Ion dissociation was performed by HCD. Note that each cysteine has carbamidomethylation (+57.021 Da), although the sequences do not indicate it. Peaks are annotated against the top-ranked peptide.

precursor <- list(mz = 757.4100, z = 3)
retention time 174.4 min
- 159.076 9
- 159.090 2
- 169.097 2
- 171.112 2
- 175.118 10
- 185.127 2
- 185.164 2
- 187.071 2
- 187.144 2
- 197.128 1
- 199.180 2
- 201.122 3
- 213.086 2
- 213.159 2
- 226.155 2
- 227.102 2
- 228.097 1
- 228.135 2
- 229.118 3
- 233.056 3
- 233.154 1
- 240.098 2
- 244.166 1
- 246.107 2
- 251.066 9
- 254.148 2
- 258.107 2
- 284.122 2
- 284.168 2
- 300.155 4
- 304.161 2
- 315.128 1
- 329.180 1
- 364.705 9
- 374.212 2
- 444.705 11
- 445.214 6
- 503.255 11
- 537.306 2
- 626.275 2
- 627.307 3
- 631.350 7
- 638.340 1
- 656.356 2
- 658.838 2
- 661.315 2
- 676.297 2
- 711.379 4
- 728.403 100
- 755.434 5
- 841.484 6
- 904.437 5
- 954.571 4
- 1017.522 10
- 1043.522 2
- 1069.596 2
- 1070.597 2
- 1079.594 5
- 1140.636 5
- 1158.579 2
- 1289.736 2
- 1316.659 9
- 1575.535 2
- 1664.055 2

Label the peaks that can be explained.
175.118	y1 +R
374.212	y3 +QA
503.255	y4 +E
631.350	y5 +K
728.403	y6 +P
364.705	y6^2
841.484	y7 +I
954.571	y8 +L
1069.596	y9 +D
1140.636	y10 +A
159.076	b2 +SA
246.107	b3 +S
661.315	b7
904.437	b9 +KD
1017.522	b10 +I
1316.659	b13 +LAD
658.838	b13^2
711.379	y6-17
228.097	b3-18
315.128	b4-18
185.127	int. LA
187.071	int. AD
201.122	int. DI-28
226.155	int. PK
228.135	int. NL
229.118	int. DI
240.098	int. EQ-18
258.107	int. EQ
300.155	int. LAD
329.180	int. TNL
1070.597	y9 13C

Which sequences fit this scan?
SASSTNLKDILADLIPKEQAR, probability 90%

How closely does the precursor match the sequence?
Calc. m/z 757.4165, error -8.6 ppm.

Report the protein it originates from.
Citrate synthase, mitochondrial (CS, O75390), residues 27 to 47.

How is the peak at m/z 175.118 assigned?
The m/z 175.118 peak is y1, meaning the last residue (R), charge 1+.